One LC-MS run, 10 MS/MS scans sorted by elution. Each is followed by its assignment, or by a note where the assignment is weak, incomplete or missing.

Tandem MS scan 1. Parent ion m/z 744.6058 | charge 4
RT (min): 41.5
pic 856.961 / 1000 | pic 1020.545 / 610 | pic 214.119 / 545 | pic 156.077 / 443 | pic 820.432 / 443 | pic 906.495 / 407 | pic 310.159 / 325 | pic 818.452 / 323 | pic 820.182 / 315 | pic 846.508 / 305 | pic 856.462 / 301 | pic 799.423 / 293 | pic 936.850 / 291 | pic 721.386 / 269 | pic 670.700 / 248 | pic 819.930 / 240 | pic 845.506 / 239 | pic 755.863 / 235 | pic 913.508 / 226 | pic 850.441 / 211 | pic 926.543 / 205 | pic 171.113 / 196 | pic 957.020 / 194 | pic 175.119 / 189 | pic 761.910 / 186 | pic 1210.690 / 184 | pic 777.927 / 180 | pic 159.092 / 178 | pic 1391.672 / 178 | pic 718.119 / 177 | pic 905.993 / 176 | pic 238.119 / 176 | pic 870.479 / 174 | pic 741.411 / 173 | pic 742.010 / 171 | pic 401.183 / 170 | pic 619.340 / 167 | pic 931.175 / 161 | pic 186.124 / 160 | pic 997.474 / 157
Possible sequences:
1. VNDFVASTFGSEQLKYQSFC(cam)TKFDR picked at isotope +1 55%
2. another sequence or form 45%
Fragment annotation: 175.12 = y1 | 186.12 = a2 | 214.12 = b2 | 997.47 = y16++

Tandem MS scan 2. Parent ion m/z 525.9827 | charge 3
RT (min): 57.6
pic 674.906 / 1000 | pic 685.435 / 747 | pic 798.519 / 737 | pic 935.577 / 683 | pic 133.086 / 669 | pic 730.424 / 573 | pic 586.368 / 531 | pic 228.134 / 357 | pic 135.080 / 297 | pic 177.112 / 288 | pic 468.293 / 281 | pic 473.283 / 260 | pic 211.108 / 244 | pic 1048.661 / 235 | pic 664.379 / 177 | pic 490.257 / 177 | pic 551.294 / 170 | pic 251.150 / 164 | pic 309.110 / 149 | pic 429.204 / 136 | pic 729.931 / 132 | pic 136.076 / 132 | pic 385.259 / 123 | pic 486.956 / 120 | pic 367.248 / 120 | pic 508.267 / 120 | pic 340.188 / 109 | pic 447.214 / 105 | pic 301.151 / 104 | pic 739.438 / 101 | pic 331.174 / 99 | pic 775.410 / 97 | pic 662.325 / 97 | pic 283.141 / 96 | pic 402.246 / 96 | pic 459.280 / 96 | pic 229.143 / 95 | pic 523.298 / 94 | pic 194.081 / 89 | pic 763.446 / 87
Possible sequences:
1. VQGGSVLHLVLALRGG 99%
Modified residues: none; Precursor mass error: +0.4 ppm; Protein's organism: Drosophila melanogaster; Termini: one end was not made by the enzyme; Order not shown by the fragments: V1-Q2, G3-S5, L13-G16
Fragment annotation: 211.11 = b2-NH3 | 228.13 = b2 | 251.15 = int LH | 301.15 = int GGSV | 402.25 = y4 | 429.20 = b5 | 468.29 = y9++ | 473.28 = y5 | 586.37 = y6 | 674.91 = y14++ | 685.44 = y7 | 729.93 = y15-H2O++ | 730.42 = y15-NH3++ | 798.52 = y8 | 935.58 = y9 | 1048.66 = y10

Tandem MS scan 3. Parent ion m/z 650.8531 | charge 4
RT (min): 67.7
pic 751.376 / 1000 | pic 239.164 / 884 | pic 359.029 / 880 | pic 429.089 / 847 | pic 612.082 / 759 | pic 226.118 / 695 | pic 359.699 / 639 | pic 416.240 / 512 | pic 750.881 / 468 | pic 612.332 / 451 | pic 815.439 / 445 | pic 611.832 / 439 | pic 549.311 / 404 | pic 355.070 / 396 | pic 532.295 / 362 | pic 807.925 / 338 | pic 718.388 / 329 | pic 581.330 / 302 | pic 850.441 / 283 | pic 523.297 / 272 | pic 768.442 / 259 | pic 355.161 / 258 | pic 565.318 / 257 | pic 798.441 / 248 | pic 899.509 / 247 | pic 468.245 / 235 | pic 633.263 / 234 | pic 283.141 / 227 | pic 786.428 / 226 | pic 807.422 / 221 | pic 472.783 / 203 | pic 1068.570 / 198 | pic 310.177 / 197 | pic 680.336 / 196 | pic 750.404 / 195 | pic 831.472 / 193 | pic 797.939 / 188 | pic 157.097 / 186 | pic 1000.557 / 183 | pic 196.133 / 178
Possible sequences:
1. GVPQEIIHLIGQGISAHVAGAAGNKY 90%
Modified residues: none; Precursor mass error: -1.5 ppm; Termini: one end was not made by the enzyme; Order not shown by the fragments: G1-V2, P3-L9, G11-H17, G20-N24, K25-Y26
Fragment annotation: 157.10 = b2 | 310.18 = y2 | 355.16 = int PQE | 468.25 = int PQEI | 581.33 = int PQEII | 611.83 = y24++++ | 612.08 = y24++++ M+1 | 612.33 = y24++++ M+2 | 680.34 = y7 | 718.39 = int PQEIIH | 750.88 = y16++ | 751.38 = y8 | 798.44 = b16-H2O++ | 807.42 = y17++ | 807.93 = y17++ M+1 | 815.44 = y24+++ | 850.44 = y9

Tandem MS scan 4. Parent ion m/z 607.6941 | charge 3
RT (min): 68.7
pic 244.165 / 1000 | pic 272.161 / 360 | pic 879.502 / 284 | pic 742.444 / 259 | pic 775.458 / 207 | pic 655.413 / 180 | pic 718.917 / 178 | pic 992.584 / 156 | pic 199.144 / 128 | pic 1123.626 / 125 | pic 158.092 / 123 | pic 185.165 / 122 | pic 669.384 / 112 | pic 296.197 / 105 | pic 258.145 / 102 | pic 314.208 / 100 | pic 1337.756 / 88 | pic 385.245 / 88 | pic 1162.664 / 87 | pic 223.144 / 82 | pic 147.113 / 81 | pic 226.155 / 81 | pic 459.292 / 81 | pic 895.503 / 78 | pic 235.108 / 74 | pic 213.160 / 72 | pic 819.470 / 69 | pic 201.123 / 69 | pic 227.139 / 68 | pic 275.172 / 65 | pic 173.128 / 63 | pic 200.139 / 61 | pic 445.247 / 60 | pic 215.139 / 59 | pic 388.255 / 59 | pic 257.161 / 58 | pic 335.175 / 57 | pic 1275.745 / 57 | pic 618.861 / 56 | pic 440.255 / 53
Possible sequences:
1. (cam)-TLIVTLMLHSPVALQK 50%
2. another sequence or form 50%
Fragment annotation: 147.11 = y1 | 173.13 = int VT-CO | 185.17 = int IV-CO | 201.12 = int VT | 213.16 = int IV | 215.14 = int TL | 244.17 = a2 | 257.16 = y2-H2O | 258.15 = y2-NH3 | 272.16 = b2 | 275.17 = y2 | 296.20 = int IVT-H2O | 314.21 = int IVT | 385.25 = b3 | 388.26 = y3 | 440.26 = y8++ | 445.25 = int VTLM | 459.29 = y4 | 618.86 = y11++ | 655.41 = y6 | 669.38 = y12++ | 718.92 = y13++ | 742.44 = y7 | 775.46 = y14++ | 879.50 = y8 | 992.58 = y9 | 1123.63 = y10 | 1337.76 = y12

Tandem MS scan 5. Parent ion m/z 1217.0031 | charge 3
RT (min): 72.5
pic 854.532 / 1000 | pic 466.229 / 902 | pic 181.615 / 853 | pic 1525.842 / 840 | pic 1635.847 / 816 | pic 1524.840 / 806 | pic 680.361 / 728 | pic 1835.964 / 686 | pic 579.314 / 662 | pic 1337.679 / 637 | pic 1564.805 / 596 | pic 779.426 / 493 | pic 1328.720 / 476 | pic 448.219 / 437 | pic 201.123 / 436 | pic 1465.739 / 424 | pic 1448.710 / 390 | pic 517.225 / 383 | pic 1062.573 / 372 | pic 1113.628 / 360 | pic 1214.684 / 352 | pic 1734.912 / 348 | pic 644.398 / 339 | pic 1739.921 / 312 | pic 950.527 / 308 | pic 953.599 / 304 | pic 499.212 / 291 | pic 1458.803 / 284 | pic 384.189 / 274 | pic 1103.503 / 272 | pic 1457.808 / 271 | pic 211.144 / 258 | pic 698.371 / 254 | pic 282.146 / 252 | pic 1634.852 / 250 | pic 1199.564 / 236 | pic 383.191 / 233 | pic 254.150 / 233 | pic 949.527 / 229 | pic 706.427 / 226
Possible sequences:
1. DISNSIAKNC(cam)PKALVAIITNPVNTC(cam)VPIAAEILK picked at isotope +1 90%
Modified residues: carbamidomethylation on C10 and carbamidomethylation on C25; Protein's organism: Drosophila melanogaster; Order not shown by the fragments: D1-S5, I6-C10, P11-I18, T19-N20, P21-V22, P27-I28, A29-K34
Fragment annotation: 201.12 = a2 | 499.21 = b5-H2O | 517.23 = b5 | 644.40 = y6 | 854.53 = y8 | 953.60 = y9 | 1062.57 = b20++ | 1103.50 = b10 | 1113.63 = y10 | 1214.68 = y11 | 1328.72 = y12 | 1524.84 = y14 | 1525.84 = y14 M+1 | 1739.92 = y16

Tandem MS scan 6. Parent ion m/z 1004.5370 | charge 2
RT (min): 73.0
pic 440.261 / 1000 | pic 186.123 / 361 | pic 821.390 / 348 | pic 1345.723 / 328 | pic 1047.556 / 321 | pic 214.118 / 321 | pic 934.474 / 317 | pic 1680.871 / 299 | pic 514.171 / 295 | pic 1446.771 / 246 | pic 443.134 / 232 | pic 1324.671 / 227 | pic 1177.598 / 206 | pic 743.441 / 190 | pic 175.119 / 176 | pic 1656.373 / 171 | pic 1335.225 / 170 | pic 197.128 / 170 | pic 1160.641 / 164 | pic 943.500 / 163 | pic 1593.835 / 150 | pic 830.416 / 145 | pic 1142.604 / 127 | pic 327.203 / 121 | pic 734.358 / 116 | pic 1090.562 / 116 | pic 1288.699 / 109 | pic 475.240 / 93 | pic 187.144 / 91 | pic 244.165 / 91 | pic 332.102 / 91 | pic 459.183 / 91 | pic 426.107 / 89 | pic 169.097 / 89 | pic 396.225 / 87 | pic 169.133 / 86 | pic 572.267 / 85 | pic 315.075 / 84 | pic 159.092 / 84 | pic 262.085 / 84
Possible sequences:
1. NVISFTGQLLLSSTAWNR picked at isotope +1 99%
Modified residues: none; Protein's organism: Drosophila melanogaster; Order not shown by the fragments: N1-V2, S13-A15, W16-N17
Fragment annotation: 159.09 = immonium W | 175.12 = y1 | 186.12 = a2 | 214.12 = b2 | 327.20 = b3 | 396.23 = b4-H2O | 475.24 = y3 | 734.36 = y6 | 821.39 = y7 | 934.47 = y8 | 1047.56 = y9 | 1160.64 = y10 | 1288.70 = y11 | 1345.72 = y12 | 1446.77 = y13 | 1593.84 = y14 | 1680.87 = y15

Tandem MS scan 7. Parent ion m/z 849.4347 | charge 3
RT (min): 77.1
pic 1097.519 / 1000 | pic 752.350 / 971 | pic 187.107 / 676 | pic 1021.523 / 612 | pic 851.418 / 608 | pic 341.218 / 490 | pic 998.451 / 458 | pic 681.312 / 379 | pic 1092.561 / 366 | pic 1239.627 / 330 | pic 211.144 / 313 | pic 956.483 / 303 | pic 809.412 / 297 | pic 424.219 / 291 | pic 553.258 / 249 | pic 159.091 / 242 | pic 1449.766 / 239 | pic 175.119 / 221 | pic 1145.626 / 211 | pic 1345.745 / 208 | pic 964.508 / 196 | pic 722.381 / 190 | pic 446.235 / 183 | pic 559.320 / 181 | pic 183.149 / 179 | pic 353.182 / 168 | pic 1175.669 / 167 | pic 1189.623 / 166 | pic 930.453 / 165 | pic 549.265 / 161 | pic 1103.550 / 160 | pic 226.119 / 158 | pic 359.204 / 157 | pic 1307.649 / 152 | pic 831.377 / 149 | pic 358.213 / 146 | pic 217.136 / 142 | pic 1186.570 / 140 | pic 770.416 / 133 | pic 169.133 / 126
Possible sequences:
1. TSSTAHGELNVPLFAGLVAQFC(cam)AR 90%
Modified residues: carbamidomethylation on C22; Precursor mass error: +3.0 ppm; Protein's organism: Drosophila melanogaster; Termini: one end was not made by the enzyme; Order not shown by the fragments: T1-N10, P12-L13, F21-A23
Fragment annotation: 175.12 = y1 | 183.15 = int PL-CO | 211.14 = int PL | 341.22 = int AGLV | 358.21 = int PLF | 549.27 = b11++ | 553.26 = y4 | 681.31 = y5 | 752.35 = y6 | 851.42 = y7 | 964.51 = y8 | 998.45 = b10 | 1021.52 = y9 | 1092.56 = y10 | 1097.52 = b11 | 1239.63 = y11 | 1307.65 = b13 | 1449.77 = y13

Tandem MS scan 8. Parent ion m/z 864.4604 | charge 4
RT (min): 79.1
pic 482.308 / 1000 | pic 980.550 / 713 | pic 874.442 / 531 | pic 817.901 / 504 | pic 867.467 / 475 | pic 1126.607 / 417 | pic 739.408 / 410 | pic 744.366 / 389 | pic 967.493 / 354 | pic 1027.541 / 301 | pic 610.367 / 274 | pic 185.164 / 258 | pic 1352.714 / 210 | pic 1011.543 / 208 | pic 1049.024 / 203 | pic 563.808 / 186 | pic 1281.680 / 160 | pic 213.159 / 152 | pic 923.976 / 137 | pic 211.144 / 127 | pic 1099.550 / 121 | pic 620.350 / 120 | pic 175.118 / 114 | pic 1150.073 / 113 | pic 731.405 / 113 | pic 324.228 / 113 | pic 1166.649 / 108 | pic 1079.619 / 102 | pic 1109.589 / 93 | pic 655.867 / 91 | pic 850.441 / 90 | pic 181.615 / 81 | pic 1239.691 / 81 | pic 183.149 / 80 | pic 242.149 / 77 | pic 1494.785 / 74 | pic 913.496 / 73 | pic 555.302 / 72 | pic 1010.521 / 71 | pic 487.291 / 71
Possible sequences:
1. LVPLLYLNTQTTYSVLFPIRDC(cam)DVGEAVTR picked at isotope +1 90%
Modified residues: carbamidomethylation on C22; Protein's organism: Drosophila melanogaster; Order not shown by the fragments: L1-V2, P3-Q10, P18-D23, V24-T29
Fragment annotation: 175.12 = y1 | 185.16 = a2 | 213.16 = b2 | 324.23 = int PLL | 487.29 = int PLLY | 731.41 = y7 | 744.37 = y13++ | 817.90 = y14++ | 874.44 = y15++ | 923.98 = y16++ | 967.49 = y17++ | 1049.02 = y18++ | 1099.55 = y19++ | 1150.07 = y20++ | 1239.69 = b11-NH3

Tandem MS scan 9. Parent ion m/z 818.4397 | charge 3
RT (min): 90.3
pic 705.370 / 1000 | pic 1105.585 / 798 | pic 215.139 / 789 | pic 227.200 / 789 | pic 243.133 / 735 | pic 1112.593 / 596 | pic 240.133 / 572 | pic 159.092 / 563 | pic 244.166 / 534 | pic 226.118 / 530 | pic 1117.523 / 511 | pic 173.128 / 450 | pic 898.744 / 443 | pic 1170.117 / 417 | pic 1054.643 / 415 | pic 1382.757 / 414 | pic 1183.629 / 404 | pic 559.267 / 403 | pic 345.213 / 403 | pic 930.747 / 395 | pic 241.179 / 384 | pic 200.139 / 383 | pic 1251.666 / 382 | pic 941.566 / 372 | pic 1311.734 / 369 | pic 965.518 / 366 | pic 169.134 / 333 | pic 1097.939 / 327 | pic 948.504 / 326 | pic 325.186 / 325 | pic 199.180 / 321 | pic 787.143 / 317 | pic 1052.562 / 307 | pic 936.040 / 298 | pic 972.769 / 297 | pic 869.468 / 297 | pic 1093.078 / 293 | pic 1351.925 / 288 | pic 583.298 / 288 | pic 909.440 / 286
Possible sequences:
1. IEGSTNIQNIAKAFFIGLMTQR picked at isotope +1 90%
Modified residues: none; Protein's organism: Drosophila melanogaster; Order not shown by the fragments: G3-I7, Q8-I10, F15-I16, G17-R22
Fragment annotation: 215.14 = a2 | 243.13 = b2 | 705.37 = y6 | 869.47 = y15++ | 948.50 = y8-NH3 | 965.52 = y8 | 1105.59 = y20++ | 1112.59 = y9 | 1170.12 = y21++ | 1183.63 = y10 | 1251.67 = b12-H2O | 1311.73 = y11 | 1382.76 = y12

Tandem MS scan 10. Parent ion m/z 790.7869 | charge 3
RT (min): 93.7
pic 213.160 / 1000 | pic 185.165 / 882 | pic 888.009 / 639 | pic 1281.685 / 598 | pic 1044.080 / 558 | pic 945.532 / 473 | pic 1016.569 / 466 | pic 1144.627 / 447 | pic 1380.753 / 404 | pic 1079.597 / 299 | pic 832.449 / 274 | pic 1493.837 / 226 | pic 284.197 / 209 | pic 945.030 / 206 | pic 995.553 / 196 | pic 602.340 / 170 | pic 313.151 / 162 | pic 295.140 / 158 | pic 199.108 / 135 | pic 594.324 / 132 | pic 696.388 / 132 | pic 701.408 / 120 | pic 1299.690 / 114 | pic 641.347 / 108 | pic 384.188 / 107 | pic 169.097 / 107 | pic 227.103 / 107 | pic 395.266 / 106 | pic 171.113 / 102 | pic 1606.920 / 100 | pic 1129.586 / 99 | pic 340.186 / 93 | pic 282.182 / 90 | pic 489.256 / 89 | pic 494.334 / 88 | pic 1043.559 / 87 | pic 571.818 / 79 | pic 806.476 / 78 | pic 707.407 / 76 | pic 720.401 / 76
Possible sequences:
1. VLAPTNPALIVHQAIMVLQWR 99%
Modified residues: none; Precursor mass error: -0.7 ppm; Protein's organism: Drosophila melanogaster; Termini: one end was not made by the enzyme; Order not shown by the fragments: V1-L2, P7-A8, Q19-R21
Fragment annotation: 169.10 = int AP | 171.11 = int PT-CO | 185.17 = a2 | 199.11 = int PT | 213.16 = b2 | 282.18 = int LAP | 284.20 = b3 | 295.14 = int PTN-H2O | 313.15 = int PTN | 384.19 = int APTN | 395.27 = int PALI | 489.26 = y3 | 494.33 = int PALIV | 594.32 = int PTNPAL | 602.34 = y4 | 641.35 = y10++ | 696.39 = y18+++ | 701.41 = y5 | 832.45 = y6 | 888.01 = y15++ | 945.03 = y16++ | 945.53 = y7 | 995.55 = y17++ | 1016.57 = y8 | 1044.08 = y18++ | 1079.60 = y19++ | 1144.63 = y9 | 1281.69 = y10 | 1380.75 = y11 | 1493.84 = y12 | 1606.92 = y13

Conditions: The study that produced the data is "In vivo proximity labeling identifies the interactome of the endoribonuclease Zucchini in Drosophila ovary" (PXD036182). The sample is from Drosophila melanogaster. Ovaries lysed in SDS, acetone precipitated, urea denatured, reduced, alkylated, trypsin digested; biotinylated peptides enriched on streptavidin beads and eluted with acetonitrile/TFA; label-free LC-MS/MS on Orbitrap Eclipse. The sample: material: ovary; genotype: transgenic Zucchini-TurboID; treatment: bait: Zucchini-TurboID; extract: streptavidin-enriched biotinylated peptides. Cleavage enzyme: trypsin. Instrument: Orbitrap Eclipse (fragmentation by HCD).